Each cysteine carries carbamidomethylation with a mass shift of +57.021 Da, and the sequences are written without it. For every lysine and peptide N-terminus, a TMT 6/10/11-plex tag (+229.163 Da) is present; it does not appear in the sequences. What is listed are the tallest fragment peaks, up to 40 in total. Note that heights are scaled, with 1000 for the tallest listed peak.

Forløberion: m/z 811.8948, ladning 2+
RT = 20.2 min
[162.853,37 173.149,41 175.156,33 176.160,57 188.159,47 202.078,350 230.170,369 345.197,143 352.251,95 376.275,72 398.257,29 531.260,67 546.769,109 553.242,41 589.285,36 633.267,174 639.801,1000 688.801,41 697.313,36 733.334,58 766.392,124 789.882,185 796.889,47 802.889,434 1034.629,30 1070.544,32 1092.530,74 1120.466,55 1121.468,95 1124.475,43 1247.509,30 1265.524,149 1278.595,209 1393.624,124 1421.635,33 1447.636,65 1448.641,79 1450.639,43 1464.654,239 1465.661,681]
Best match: no reliable match
Observed mass: 1621.775 Da

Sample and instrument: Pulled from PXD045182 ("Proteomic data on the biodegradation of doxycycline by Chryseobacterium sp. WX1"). The sample material stems from Chryseobacterium sp. P567. Sample conditions: strain: WX1; material: cells; time: 24 h; medium: doxycycline degradation medium. Enzyme: trypsin. Recorded with HCD fragmentation (instrument: Orbitrap Exploris 480).